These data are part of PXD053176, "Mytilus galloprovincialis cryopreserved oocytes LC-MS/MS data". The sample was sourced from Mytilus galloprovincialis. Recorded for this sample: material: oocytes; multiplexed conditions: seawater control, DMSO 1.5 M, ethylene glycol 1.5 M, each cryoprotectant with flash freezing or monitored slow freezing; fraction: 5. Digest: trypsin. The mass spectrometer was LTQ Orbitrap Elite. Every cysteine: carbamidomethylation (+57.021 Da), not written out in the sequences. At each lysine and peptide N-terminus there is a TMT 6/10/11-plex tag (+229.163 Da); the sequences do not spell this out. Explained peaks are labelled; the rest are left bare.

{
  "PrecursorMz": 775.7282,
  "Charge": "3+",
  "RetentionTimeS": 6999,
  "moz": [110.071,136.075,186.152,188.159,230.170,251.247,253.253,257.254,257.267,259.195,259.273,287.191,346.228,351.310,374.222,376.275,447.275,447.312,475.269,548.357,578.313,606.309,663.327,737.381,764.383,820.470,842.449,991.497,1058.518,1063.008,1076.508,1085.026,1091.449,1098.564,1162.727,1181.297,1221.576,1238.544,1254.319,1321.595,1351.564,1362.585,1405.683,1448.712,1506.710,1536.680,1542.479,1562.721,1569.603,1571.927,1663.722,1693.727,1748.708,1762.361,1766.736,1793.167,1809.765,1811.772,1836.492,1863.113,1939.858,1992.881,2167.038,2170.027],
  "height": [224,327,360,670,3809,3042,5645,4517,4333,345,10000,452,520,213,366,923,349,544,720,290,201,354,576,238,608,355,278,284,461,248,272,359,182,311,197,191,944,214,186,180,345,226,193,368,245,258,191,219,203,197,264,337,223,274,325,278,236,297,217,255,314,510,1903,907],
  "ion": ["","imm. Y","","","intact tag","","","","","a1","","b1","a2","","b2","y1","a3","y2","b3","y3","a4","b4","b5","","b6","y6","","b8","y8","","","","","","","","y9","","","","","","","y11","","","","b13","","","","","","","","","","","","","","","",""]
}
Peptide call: GSTMGTLNIYSEGTNTAK + a sodium ion in place of a proton (+21.982 Da) (site open)
Probability correct: 90%
Other candidates: none found
Neutral mass: 2324.163 Da